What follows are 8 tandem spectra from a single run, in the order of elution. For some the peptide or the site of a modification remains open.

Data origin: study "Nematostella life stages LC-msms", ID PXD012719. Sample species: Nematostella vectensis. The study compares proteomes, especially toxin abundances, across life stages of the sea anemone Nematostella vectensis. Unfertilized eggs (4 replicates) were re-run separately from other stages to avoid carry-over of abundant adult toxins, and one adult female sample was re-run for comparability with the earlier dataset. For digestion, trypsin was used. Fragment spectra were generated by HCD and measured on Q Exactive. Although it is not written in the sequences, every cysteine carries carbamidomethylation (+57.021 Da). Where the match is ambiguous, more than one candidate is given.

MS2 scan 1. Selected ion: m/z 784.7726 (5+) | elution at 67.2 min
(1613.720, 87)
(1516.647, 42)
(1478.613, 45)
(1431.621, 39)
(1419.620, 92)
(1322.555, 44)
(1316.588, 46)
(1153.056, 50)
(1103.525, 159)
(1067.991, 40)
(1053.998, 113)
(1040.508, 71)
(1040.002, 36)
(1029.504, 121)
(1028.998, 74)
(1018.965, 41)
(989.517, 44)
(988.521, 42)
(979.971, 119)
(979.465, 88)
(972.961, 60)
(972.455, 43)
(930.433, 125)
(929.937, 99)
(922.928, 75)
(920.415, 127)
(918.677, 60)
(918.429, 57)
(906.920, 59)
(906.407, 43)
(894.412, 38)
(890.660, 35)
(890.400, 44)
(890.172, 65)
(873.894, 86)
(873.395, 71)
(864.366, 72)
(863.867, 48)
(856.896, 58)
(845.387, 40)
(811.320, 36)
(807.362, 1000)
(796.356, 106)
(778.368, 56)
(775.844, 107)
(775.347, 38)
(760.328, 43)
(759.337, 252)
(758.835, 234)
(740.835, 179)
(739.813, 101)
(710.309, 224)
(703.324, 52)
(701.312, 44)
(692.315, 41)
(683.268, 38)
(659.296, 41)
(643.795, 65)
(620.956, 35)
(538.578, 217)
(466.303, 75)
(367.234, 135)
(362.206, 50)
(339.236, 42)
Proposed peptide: TFLGSNSDYCVHHAHIPVAVVPPPPEHEESQSHKD with an M+2 precursor
ID confidence: 0.90
Modified residues: only the fixed ones
Observed mass: 3918.827 Da (M+2 peak)
Residues the ladder does not order: T1-L3, G4-H15, P17-A19, P25-E29, S30-D35
Assignments:
(1613.720, 87) (y14)
(1516.647, 42) (y13)
(1478.613, 45) (n/a)
(1431.621, 39) (n/a)
(1419.620, 92) (y12)
(1322.555, 44) (y11)
(1316.588, 46) (n/a)
(1153.056, 50) (b21(2+))
(1103.525, 159) (b20(2+))
(1067.991, 40) (n/a)
(1053.998, 113) (b19(2+))
(1040.508, 71) (y19(2+) M+1)
(1040.002, 36) (y19(2+))
(1029.504, 121) (n/a)
(1028.998, 74) (n/a)
(1018.965, 41) (n/a)
(989.517, 44) (n/a)
(988.521, 42) (n/a)
(979.971, 119) (n/a)
(979.465, 88) (n/a)
(972.961, 60) (n/a)
(972.455, 43) (n/a)
(930.433, 125) (n/a)
(929.937, 99) (n/a)
(922.928, 75) (n/a)
(920.415, 127) (b16(2+))
(918.677, 60) (n/a)
(918.429, 57) (n/a)
(906.920, 59) (n/a)
(906.407, 43) (n/a)
(894.412, 38) (n/a)
(890.660, 35) (n/a)
(890.400, 44) (n/a)
(890.172, 65) (n/a)
(873.894, 86) (n/a)
(873.395, 71) (n/a)
(864.366, 72) (b15(2+) M+1)
(863.867, 48) (b15(2+))
(856.896, 58) (y15(2+))
(845.387, 40) (n/a)
(811.320, 36) (n/a)
(807.362, 1000) (y14(2+))
(796.356, 106) (n/a)
(778.368, 56) (n/a)
(775.844, 107) (n/a)
(775.347, 38) (n/a)
(760.328, 43) (n/a)
(759.337, 252) (y13(2+) M+1)
(758.835, 234) (y13(2+))
(740.835, 179) (n/a)
(739.813, 101) (n/a)
(710.309, 224) (y12(2+))
(703.324, 52) (n/a)
(701.312, 44) (y6)
(692.315, 41) (n/a)
(683.268, 38) (n/a)
(659.296, 41) (n/a)
(643.795, 65) (n/a)
(620.956, 35) (n/a)
(538.578, 217) (y14(3+))
(466.303, 75) (internal PVAVV)
(367.234, 135) (internal PVAV)
(362.206, 50) (b3)
(339.236, 42) (n/a)

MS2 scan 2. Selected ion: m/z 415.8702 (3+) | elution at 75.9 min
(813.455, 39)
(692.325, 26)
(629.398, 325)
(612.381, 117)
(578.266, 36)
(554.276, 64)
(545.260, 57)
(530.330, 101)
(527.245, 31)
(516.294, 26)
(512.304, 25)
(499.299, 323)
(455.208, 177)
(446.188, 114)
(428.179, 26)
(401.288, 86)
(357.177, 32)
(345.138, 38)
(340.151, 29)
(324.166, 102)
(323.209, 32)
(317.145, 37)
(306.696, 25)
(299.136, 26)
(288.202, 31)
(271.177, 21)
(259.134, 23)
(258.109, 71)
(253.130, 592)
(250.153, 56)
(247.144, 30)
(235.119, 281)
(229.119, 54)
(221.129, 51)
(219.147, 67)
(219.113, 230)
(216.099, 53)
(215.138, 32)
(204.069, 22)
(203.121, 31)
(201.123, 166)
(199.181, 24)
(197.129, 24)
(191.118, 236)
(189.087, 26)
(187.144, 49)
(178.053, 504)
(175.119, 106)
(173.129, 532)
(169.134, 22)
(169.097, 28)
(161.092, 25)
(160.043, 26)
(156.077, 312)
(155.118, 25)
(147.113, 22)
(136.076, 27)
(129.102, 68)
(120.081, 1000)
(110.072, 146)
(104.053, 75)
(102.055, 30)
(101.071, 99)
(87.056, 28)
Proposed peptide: TSQEVFVMAPH
ID confidence: 0.99
Modified residues: none
Observed mass: 1244.589 Da
Residues the ladder does not order: T1-S2
Assignments:
(813.455, 39) (n/a)
(692.325, 26) (b6)
(629.398, 325) (n/a)
(612.381, 117) (n/a)
(578.266, 36) (n/a)
(554.276, 64) (y5)
(545.260, 57) (b5)
(530.330, 101) (n/a)
(527.245, 31) (b5-H2O)
(516.294, 26) (n/a)
(512.304, 25) (n/a)
(499.299, 323) (n/a)
(455.208, 177) (y4)
(446.188, 114) (b4)
(428.179, 26) (b4-H2O)
(401.288, 86) (n/a)
(357.177, 32) (internal QEV)
(345.138, 38) (internal SQE)
(340.151, 29) (n/a)
(324.166, 102) (y3)
(323.209, 32) (n/a)
(317.145, 37) (b3)
(306.696, 25) (n/a)
(299.136, 26) (b3-H2O)
(288.202, 31) (n/a)
(271.177, 21) (n/a)
(259.134, 23) (n/a)
(258.109, 71) (n/a)
(253.130, 592) (y2)
(250.153, 56) (n/a)
(247.144, 30) (n/a)
(235.119, 281) (y2-H2O)
(229.119, 54) (n/a)
(221.129, 51) (n/a)
(219.147, 67) (n/a)
(219.113, 230) (n/a)
(216.099, 53) (n/a)
(215.138, 32) (n/a)
(204.069, 22) (n/a)
(203.121, 31) (n/a)
(201.123, 166) (n/a)
(199.181, 24) (n/a)
(197.129, 24) (n/a)
(191.118, 236) (n/a)
(189.087, 26) (b2)
(187.144, 49) (n/a)
(178.053, 504) (n/a)
(175.119, 106) (n/a)
(173.129, 532) (n/a)
(169.134, 22) (n/a)
(169.097, 28) (n/a)
(161.092, 25) (a2)
(160.043, 26) (n/a)
(156.077, 312) (y1)
(155.118, 25) (n/a)
(147.113, 22) (n/a)
(136.076, 27) (n/a)
(129.102, 68) (n/a)
(120.081, 1000) (immonium F)
(110.072, 146) (immonium H)
(104.053, 75) (immonium M)
(102.055, 30) (immonium E)
(101.071, 99) (immonium Q)
(87.056, 28) (n/a)

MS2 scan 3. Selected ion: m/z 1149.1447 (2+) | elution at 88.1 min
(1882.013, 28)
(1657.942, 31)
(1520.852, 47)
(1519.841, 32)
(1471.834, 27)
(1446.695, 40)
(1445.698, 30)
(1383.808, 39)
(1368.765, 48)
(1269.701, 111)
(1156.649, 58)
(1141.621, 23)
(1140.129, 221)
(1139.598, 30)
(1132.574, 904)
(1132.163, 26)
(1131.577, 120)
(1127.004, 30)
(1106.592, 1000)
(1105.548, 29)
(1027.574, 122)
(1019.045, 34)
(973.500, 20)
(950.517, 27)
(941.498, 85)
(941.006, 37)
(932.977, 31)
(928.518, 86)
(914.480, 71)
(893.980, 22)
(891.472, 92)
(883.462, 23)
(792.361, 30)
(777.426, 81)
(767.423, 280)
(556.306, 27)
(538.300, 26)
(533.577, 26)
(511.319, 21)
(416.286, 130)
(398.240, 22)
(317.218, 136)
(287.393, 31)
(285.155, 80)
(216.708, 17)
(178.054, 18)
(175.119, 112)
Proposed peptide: NGLLIEHHLIEVNGQNVVGLK with an M+1 precursor
ID confidence: 0.95
Modified residues: none
Observed mass: 2296.275 Da (M+1 peak)
Residues the ladder does not order: N1-L3, E6-H7, N13-N16, L20-K21
Assignments:
(1882.013, 28) (y17-NH3)
(1657.942, 31) (n/a)
(1520.852, 47) (y14 M+1)
(1519.841, 32) (y14)
(1471.834, 27) (n/a)
(1446.695, 40) (n/a)
(1445.698, 30) (n/a)
(1383.808, 39) (n/a)
(1368.765, 48) (b12)
(1269.701, 111) (b11)
(1156.649, 58) (y11)
(1141.621, 23) (n/a)
(1140.129, 221) (parent-NH3(2+))
(1139.598, 30) (y11-NH3)
(1132.574, 904) (n/a)
(1132.163, 26) (n/a)
(1131.577, 120) (n/a)
(1127.004, 30) (n/a)
(1106.592, 1000) (n/a)
(1105.548, 29) (n/a)
(1027.574, 122) (b9)
(1019.045, 34) (b19(2+))
(973.500, 20) (n/a)
(950.517, 27) (n/a)
(941.498, 85) (y17-NH3(2+))
(941.006, 37) (b17(2+))
(932.977, 31) (n/a)
(928.518, 86) (y9)
(914.480, 71) (b8)
(893.980, 22) (n/a)
(891.472, 92) (b16(2+))
(883.462, 23) (n/a)
(792.361, 30) (n/a)
(777.426, 81) (b7)
(767.423, 280) (n/a)
(556.306, 27) (n/a)
(538.300, 26) (n/a)
(533.577, 26) (n/a)
(511.319, 21) (b5)
(416.286, 130) (y4)
(398.240, 22) (b4)
(317.218, 136) (y3)
(287.393, 31) (n/a)
(285.155, 80) (b3)
(216.708, 17) (n/a)
(178.054, 18) (n/a)
(175.119, 112) (n/a)

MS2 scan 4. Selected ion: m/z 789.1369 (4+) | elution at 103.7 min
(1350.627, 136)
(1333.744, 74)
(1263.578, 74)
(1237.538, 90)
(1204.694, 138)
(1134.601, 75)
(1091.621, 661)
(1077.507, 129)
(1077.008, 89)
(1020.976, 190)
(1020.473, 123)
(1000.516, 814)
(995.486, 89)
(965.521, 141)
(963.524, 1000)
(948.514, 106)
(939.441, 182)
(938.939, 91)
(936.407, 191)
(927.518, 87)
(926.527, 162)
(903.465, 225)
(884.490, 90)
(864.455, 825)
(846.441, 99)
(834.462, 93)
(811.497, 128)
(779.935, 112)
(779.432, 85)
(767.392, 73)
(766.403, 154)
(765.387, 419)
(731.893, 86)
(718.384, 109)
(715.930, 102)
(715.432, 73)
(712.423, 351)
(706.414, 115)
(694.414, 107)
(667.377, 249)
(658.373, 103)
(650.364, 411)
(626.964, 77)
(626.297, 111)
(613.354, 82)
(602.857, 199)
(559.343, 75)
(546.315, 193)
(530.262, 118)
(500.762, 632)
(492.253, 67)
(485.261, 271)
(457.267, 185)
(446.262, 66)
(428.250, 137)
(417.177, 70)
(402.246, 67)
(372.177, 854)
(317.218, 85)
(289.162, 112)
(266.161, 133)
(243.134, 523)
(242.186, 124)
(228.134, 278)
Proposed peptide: HKPMYQEMIDKFNVDYLPGGATQNSIR with an M+1 precursor
ID confidence: 0.85
Competing matches: HKPMYQEMIDKFN[Deamidated]VDYLPGGATQNSIR 0.05
The extra dalton could be deamidation or an isotope peak.
Modified residues: none
Observed mass: 3152.518 Da (M+1 peak)
Residues the ladder does not order: H1-K2, P3-D15, G20-A21, T22-R27
Assignments, taking the likeliest candidate:
(1350.627, 136) (n/a)
(1333.744, 74) (n/a)
(1263.578, 74) (n/a)
(1237.538, 90) (n/a)
(1204.694, 138) (n/a)
(1134.601, 75) (n/a)
(1091.621, 661) (n/a)
(1077.507, 129) (b17(2+) M+1)
(1077.008, 89) (b17(2+))
(1020.976, 190) (b16(2+) M+1)
(1020.473, 123) (b16(2+))
(1000.516, 814) (y10)
(995.486, 89) (n/a)
(965.521, 141) (n/a)
(963.524, 1000) (n/a)
(948.514, 106) (n/a)
(939.441, 182) (b15(2+) M+1)
(938.939, 91) (b15(2+))
(936.407, 191) (n/a)
(927.518, 87) (n/a)
(926.527, 162) (n/a)
(903.465, 225) (y9)
(884.490, 90) (n/a)
(864.455, 825) (n/a)
(846.441, 99) (y8)
(834.462, 93) (n/a)
(811.497, 128) (n/a)
(779.935, 112) (n/a)
(779.432, 85) (n/a)
(767.392, 73) (n/a)
(766.403, 154) (n/a)
(765.387, 419) (n/a)
(731.893, 86) (n/a)
(718.384, 109) (y6)
(715.930, 102) (n/a)
(715.432, 73) (n/a)
(712.423, 351) (n/a)
(706.414, 115) (n/a)
(694.414, 107) (n/a)
(667.377, 249) (n/a)
(658.373, 103) (n/a)
(650.364, 411) (n/a)
(626.964, 77) (n/a)
(626.297, 111) (b15(3+))
(613.354, 82) (n/a)
(602.857, 199) (n/a)
(559.343, 75) (n/a)
(546.315, 193) (n/a)
(530.262, 118) (n/a)
(500.762, 632) (y10(2+))
(492.253, 67) (y10-NH3(2+))
(485.261, 271) (n/a)
(457.267, 185) (n/a)
(446.262, 66) (n/a)
(428.250, 137) (n/a)
(417.177, 70) (n/a)
(402.246, 67) (n/a)
(372.177, 854) (n/a)
(317.218, 85) (n/a)
(289.162, 112) (n/a)
(266.161, 133) (b2)
(243.134, 523) (n/a)
(242.186, 124) (n/a)
(228.134, 278) (n/a)

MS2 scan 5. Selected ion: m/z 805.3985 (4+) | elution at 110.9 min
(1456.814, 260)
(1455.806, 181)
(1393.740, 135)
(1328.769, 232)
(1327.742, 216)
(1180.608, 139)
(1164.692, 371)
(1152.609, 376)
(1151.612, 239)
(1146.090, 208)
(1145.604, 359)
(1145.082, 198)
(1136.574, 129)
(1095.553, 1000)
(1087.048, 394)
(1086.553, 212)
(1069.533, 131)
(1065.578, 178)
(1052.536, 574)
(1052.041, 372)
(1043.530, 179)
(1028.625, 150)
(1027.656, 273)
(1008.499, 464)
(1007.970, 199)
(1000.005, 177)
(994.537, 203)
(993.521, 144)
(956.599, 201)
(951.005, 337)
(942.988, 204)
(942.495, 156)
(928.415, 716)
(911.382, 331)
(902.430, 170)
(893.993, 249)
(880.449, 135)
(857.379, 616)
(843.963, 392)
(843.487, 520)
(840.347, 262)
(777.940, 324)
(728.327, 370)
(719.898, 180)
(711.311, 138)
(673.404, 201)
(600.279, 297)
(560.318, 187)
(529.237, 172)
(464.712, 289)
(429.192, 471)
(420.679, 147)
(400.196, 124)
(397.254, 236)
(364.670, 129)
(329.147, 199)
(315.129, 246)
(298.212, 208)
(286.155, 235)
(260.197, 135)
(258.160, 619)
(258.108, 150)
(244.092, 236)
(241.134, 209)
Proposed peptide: WVNEAQEAVSSDNTMVQYHALGLLYHIK with an M+2 precursor
ID confidence: 0.99
Modified residues: none
Observed mass: 3217.565 Da (M+2 peak)
Residues the ladder does not order: W1-V2, S11-D12, T14-M15, H19-A20, L21-L23, I27-K28
Assignments:
(1456.814, 260) (y12 M+1)
(1455.806, 181) (y12)
(1393.740, 135) (n/a)
(1328.769, 232) (n/a)
(1327.742, 216) (y11)
(1180.608, 139) (y21(2+))
(1164.692, 371) (y10)
(1152.609, 376) (n/a)
(1151.612, 239) (n/a)
(1146.090, 208) (n/a)
(1145.604, 359) (n/a)
(1145.082, 198) (y20(2+))
(1136.574, 129) (y20-NH3(2+))
(1095.553, 1000) (y19(2+))
(1087.048, 394) (y19-NH3(2+))
(1086.553, 212) (y19-H2O(2+))
(1069.533, 131) (n/a)
(1065.578, 178) (n/a)
(1052.536, 574) (y18(2+) M+1)
(1052.041, 372) (y18(2+))
(1043.530, 179) (y18-NH3(2+))
(1028.625, 150) (n/a)
(1027.656, 273) (n/a)
(1008.499, 464) (n/a)
(1007.970, 199) (n/a)
(1000.005, 177) (y17-NH3(2+))
(994.537, 203) (n/a)
(993.521, 144) (n/a)
(956.599, 201) (y8)
(951.005, 337) (y16(2+))
(942.988, 204) (y16-NH3(2+) M+1)
(942.495, 156) (y16-NH3(2+))
(928.415, 716) (b8)
(911.382, 331) (b8-NH3)
(902.430, 170) (n/a)
(893.993, 249) (y15(2+))
(880.449, 135) (n/a)
(857.379, 616) (b7)
(843.963, 392) (n/a)
(843.487, 520) (n/a)
(840.347, 262) (b7-NH3)
(777.940, 324) (y13(2+))
(728.327, 370) (b6)
(719.898, 180) (y12-NH3(2+))
(711.311, 138) (b6-NH3)
(673.404, 201) (y5)
(600.279, 297) (b5)
(560.318, 187) (y4)
(529.237, 172) (b4)
(464.712, 289) (n/a)
(429.192, 471) (n/a)
(420.679, 147) (n/a)
(400.196, 124) (b3)
(397.254, 236) (y3)
(364.670, 129) (n/a)
(329.147, 199) (internal EAQ)
(315.129, 246) (internal NEA)
(298.212, 208) (n/a)
(286.155, 235) (b2)
(260.197, 135) (y2)
(258.160, 619) (a2)
(258.108, 150) (internal QE)
(244.092, 236) (internal NE)
(241.134, 209) (n/a)

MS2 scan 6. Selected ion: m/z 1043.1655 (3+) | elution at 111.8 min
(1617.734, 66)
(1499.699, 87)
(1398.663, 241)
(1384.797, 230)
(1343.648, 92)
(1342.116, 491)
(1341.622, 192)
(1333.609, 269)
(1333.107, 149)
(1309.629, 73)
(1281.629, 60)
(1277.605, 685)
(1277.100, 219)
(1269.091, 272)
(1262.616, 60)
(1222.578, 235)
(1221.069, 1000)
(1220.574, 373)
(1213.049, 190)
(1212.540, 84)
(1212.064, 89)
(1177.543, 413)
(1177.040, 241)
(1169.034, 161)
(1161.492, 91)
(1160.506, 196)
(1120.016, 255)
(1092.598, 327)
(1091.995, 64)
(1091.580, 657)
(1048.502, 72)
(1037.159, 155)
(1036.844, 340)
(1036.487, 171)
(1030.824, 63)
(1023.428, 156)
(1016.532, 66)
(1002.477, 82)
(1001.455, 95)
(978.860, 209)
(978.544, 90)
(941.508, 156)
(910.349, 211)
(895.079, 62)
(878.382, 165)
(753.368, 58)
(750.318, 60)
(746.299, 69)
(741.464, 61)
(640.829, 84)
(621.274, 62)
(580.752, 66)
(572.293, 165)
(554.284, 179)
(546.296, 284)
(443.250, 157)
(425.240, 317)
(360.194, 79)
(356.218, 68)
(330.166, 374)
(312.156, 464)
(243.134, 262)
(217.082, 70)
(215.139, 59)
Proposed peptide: ESILELSN[Deamidated]GSLNLHDTLQHLCETCGQR with an M+2 precursor
ID confidence: 0.40
Competing matches: ESILELSNGSLNLHDTLQHLCETCGQR with an M+3 precursor 0.30; ESILELSNGSLNLHDTLQ[Deamidated]HLCETCGQR with an M+2 precursor 0.15; ESILELSNGSLN[Deamidated]LHDTLQHLCETCGQR with an M+2 precursor 0.05
The extra dalton could be deamidation or an isotope peak.
Observed mass: 3126.475 Da (M+2 peak)
Assignments, taking the likeliest candidate:
(1617.734, 66) (y13)
(1499.699, 87) (n/a)
(1398.663, 241) (y24(2+))
(1384.797, 230) (n/a)
(1343.648, 92) (n/a)
(1342.116, 491) (y23(2+))
(1341.622, 192) (n/a)
(1333.609, 269) (y23-NH3(2+))
(1333.107, 149) (y23-H2O(2+))
(1309.629, 73) (n/a)
(1281.629, 60) (n/a)
(1277.605, 685) (y22(2+))
(1277.100, 219) (n/a)
(1269.091, 272) (y22-NH3(2+))
(1262.616, 60) (n/a)
(1222.578, 235) (n/a)
(1221.069, 1000) (y21(2+))
(1220.574, 373) (n/a)
(1213.049, 190) (y21-NH3(2+) M+1)
(1212.540, 84) (y21-NH3(2+))
(1212.064, 89) (y21-H2O(2+))
(1177.543, 413) (y20(2+))
(1177.040, 241) (n/a)
(1169.034, 161) (y20-NH3(2+))
(1161.492, 91) (n/a)
(1160.506, 196) (y9)
(1120.016, 255) (y19(2+))
(1092.598, 327) (n/a)
(1091.995, 64) (n/a)
(1091.580, 657) (n/a)
(1048.502, 72) (n/a)
(1037.159, 155) (n/a)
(1036.844, 340) (n/a)
(1036.487, 171) (parent-H2O(3+))
(1030.824, 63) (n/a)
(1023.428, 156) (y8)
(1016.532, 66) (n/a)
(1002.477, 82) (n/a)
(1001.455, 95) (n/a)
(978.860, 209) (n/a)
(978.544, 90) (n/a)
(941.508, 156) (n/a)
(910.349, 211) (y7)
(895.079, 62) (n/a)
(878.382, 165) (n/a)
(753.368, 58) (n/a)
(750.318, 60) (y6)
(746.299, 69) (n/a)
(741.464, 61) (n/a)
(640.829, 84) (n/a)
(621.274, 62) (y5)
(580.752, 66) (y9(2+))
(572.293, 165) (b5)
(554.284, 179) (b5-H2O)
(546.296, 284) (n/a)
(443.250, 157) (b4)
(425.240, 317) (b4-H2O)
(360.194, 79) (y3)
(356.218, 68) (internal ILE)
(330.166, 374) (b3)
(312.156, 464) (b3-H2O)
(243.134, 262) (internal LE)
(217.082, 70) (b2)
(215.139, 59) (internal TL)

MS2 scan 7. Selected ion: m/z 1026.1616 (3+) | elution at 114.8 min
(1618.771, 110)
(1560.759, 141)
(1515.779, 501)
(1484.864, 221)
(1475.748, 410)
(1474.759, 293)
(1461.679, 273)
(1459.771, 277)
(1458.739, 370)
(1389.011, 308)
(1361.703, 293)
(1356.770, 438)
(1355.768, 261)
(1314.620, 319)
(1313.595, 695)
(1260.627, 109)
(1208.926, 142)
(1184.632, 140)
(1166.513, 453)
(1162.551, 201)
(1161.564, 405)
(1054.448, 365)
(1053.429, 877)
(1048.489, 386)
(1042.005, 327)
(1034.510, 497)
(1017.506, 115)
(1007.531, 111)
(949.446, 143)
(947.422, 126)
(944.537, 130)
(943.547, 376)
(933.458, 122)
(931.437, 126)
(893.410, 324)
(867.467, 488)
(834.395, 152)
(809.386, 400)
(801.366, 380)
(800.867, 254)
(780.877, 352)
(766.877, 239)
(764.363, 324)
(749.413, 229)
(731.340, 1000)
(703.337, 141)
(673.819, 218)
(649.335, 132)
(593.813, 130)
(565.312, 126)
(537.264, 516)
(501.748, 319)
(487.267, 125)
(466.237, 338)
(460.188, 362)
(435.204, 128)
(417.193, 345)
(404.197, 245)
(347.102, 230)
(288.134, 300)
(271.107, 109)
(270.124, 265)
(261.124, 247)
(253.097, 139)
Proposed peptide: FRQFTHNAALCDVGPTVLDVMGLECPK with an M+1 precursor
ID confidence: 0.99
Modified residues: only the fixed ones
Observed mass: 3075.463 Da (M+1 peak)
Residues the ladder does not order: F1-N7, G22-E24, C25-K27
Assignments:
(1618.771, 110) (n/a)
(1560.759, 141) (b13)
(1515.779, 501) (y14)
(1484.864, 221) (n/a)
(1475.748, 410) (n/a)
(1474.759, 293) (n/a)
(1461.679, 273) (b12)
(1459.771, 277) (n/a)
(1458.739, 370) (y13)
(1389.011, 308) (n/a)
(1361.703, 293) (y12)
(1356.770, 438) (n/a)
(1355.768, 261) (n/a)
(1314.620, 319) (n/a)
(1313.595, 695) (n/a)
(1260.627, 109) (y11)
(1208.926, 142) (n/a)
(1184.632, 140) (n/a)
(1166.513, 453) (n/a)
(1162.551, 201) (n/a)
(1161.564, 405) (y10)
(1054.448, 365) (n/a)
(1053.429, 877) (n/a)
(1048.489, 386) (y9)
(1042.005, 327) (n/a)
(1034.510, 497) (n/a)
(1017.506, 115) (n/a)
(1007.531, 111) (n/a)
(949.446, 143) (b17-NH3(2+))
(947.422, 126) (n/a)
(944.537, 130) (n/a)
(943.547, 376) (n/a)
(933.458, 122) (y8)
(931.437, 126) (b7)
(893.410, 324) (n/a)
(867.467, 488) (n/a)
(834.395, 152) (y7)
(809.386, 400) (b14(2+))
(801.366, 380) (b14-NH3(2+) M+1)
(800.867, 254) (b14-NH3(2+))
(780.877, 352) (b13(2+))
(766.877, 239) (n/a)
(764.363, 324) (n/a)
(749.413, 229) (n/a)
(731.340, 1000) (b12(2+))
(703.337, 141) (y6)
(673.819, 218) (b11(2+))
(649.335, 132) (n/a)
(593.813, 130) (b10(2+))
(565.312, 126) (n/a)
(537.264, 516) (b9(2+))
(501.748, 319) (b8(2+))
(487.267, 125) (n/a)
(466.237, 338) (b7(2+))
(460.188, 362) (internal ALCD)
(435.204, 128) (n/a)
(417.193, 345) (n/a)
(404.197, 245) (y3)
(347.102, 230) (n/a)
(288.134, 300) (n/a)
(271.107, 109) (n/a)
(270.124, 265) (n/a)
(261.124, 247) (n/a)
(253.097, 139) (n/a)

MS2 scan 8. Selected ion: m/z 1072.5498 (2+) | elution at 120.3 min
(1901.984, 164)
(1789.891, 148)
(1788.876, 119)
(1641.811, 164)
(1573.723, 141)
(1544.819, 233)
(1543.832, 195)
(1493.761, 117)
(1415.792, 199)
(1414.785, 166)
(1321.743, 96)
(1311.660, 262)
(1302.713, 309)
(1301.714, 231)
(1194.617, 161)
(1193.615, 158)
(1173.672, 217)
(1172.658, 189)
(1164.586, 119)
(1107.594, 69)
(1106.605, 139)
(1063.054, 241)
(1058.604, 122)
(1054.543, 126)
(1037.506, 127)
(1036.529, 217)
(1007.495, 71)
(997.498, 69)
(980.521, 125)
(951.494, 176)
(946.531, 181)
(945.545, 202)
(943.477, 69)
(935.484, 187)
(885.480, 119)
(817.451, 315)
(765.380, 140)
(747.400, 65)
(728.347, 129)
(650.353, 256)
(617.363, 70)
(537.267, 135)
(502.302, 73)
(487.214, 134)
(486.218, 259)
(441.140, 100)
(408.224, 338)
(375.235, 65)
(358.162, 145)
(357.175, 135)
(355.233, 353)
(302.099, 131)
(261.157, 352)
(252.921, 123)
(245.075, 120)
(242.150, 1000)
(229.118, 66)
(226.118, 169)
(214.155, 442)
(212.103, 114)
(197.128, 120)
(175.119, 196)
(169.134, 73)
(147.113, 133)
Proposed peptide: not identified
Observed mass: 2143.085 Da